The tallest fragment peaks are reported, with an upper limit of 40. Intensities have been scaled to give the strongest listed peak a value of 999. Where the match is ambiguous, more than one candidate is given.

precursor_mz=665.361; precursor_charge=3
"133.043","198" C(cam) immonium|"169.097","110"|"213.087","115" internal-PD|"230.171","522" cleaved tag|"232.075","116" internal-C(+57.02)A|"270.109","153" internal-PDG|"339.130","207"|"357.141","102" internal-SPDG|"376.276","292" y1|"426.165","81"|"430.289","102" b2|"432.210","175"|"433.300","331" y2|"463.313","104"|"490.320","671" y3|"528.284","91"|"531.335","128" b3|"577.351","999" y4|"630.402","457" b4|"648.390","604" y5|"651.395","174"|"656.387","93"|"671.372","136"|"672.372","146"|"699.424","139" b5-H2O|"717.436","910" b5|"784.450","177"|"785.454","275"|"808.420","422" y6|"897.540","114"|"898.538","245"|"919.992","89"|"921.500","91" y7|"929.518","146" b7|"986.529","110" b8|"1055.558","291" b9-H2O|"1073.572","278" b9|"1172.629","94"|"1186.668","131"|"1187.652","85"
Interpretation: (+229.16)-TVTVSPDGSLC(+57.02)ASGGK(+229.16)
Posterior probability: 99%
Could also be: none in contention
Modified residues: a TMT 6/10/11-plex tag on the N-terminus, carbamidomethylation on C11 and a TMT 6/10/11-plex tag on K16
Molecular formula: C78[13C]8H146N20[15N]2O29S
Monoisotopic mass: 1993.0556 Da
Backbone bonds with an ion: 13 of 15
Precursor neutral mass: 1993.061 Da
Specificity: one end was not made by the enzyme

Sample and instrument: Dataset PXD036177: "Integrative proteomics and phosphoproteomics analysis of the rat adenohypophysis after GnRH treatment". Sampled organism(s): Rattus norvegicus. Sample details: material: adenohypophysis; multiplexed conditions: negative control and GnRH (gonadorelin) treated. Digest: trypsin. MS/MS on Q Exactive HF, fragmentation by HCD.